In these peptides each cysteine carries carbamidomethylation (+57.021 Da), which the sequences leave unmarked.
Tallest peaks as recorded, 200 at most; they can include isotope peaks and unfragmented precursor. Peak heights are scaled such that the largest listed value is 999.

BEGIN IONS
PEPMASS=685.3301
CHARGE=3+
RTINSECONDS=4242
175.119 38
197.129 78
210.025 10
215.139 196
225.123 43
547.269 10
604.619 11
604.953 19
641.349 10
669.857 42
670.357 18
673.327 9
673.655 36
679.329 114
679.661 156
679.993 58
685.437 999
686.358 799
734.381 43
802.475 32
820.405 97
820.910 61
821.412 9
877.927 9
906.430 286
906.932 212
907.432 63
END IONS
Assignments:
ion	m/z
y1	175.119
y6	802.475
y10^2	641.349
y11^2	669.857
y12^2	734.381
y14^2	820.405
y15^2	877.927
y16^2	906.430
y16^3	604.619
b2-18	225.123
a2	215.139
parent-18^3	679.329
parent-17^3	679.661
y16^3 13C	604.953
y11^2 13C	670.357
parent-17^3 13C	679.993
y14^2 13C	820.910
y14^2 13C2	821.412
y16^2 13C	906.932
y16^2 13C2	907.432
Best hit: ELGDGDEGHNEVEELKKR 0.90
Modified residues: none
Formula: C84H136N26O34
Theoretical neutral mass: 2052.9712 Da
Error: -1.3 ppm
Backbone bonds with an ion: 8 of 17
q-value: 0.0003
Source protein: Lon protease (lon-II, Q88KI8)
Protein positions: 236-253
Measured neutral mass: 2052.968 Da
Residues whose order the peaks leave open: E1-L2, G5-D6, H9-V12, E13-K17

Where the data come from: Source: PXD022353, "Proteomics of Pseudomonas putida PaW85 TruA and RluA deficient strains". The sample was sourced from Pseudomonas putida KT2440. Experimental condition: strain: PaW85 (KT2440 isogenic); material: whole cells; genotype: truA deletion; medium: M9 glucose + casamino acids; time: mid-log phase. Cleavage enzyme: trypsin. Run on LTQ Orbitrap XL.